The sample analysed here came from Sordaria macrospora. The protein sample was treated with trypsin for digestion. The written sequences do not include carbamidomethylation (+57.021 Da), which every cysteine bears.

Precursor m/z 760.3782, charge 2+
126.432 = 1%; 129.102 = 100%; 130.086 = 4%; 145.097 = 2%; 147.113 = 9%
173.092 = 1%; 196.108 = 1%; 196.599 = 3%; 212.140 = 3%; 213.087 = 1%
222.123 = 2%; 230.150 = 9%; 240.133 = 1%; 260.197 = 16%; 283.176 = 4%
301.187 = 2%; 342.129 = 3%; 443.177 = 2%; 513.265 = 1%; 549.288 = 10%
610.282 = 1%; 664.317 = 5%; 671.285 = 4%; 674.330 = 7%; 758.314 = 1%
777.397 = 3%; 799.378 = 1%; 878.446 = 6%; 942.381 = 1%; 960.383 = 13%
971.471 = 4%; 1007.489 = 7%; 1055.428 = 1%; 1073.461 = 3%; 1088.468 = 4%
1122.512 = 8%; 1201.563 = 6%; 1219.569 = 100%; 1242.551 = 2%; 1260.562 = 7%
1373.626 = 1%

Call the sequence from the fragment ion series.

Neutral precursor mass: 1518.742 Da, from m/z 760.3782 at charge 2+.

The y-ion series, read from the C-terminus, with a start of 19.018 (water plus a proton):
y1 147.113: +128.095 = K
y2 260.197: +113.084 = L/I
y ion 549.288: +289.091 = perhaps C(+57.02) + E (order unknown)
y ion 664.317: +115.029 = D
y ion 777.397: +113.080 = L/I
y ion 878.446: +101.049 = T
y ion 1007.489: +129.043 = E
y ion 1122.512: +115.023 = D
y ion 1219.569: +97.057 = P
Last y ion to MH+: 300.18 = residues left unassigned

b series | from N-terminus | start H+ (1.007):
b2 173.092: +172.085 = perhaps A + T (order unknown)
b3 301.187: +128.095 = K
b5 513.265: +212.078 = perhaps D + P (order unknown)
b ion 971.471: +458.206 = residues left unassigned
b ion 1260.562: +289.091 = perhaps C(+57.02) + E (order unknown)
The last b ion falls 241.18 short of MH+ minus water, which corresponds to perhaps K + L/I (order unknown)

These singly charged ions give only part of the sequence: <172.085>KPDETLD<289.091>LK. Each L may be isoleucine.

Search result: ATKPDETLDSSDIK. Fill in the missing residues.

AT accounts for the 172.085 gap (calc. 172.085).
SSD accounts for the 289.091 gap (calc. 289.091).
Total: 1518.741 Da calculated, 1518.742 Da from the precursor.

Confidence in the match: very high, 99%
Peak assignments: y1-H2O = 129.102, y1-NH3 = 130.086, a2 = 145.097, y1 = 147.113, b2 = 173.092, int. TK-H2O = 212.140, int. PD = 213.087, int. TK = 230.150, y2 = 260.197, b3-H2O = 283.176, b3 = 301.187, int. PDE = 342.129, int. PDET = 443.177, b5 = 513.265, y5 = 549.288, y11++ = 610.282, y6 = 664.317, int. PDETLD = 671.285, y12++ = 674.330, y7 = 777.397, y8 = 878.446, b9 = 971.471, y9 = 1007.489, y10 = 1122.512, y11-H2O = 1201.563, y11 = 1219.569, b12-H2O = 1242.551, b12 = 1260.562, b13 = 1373.626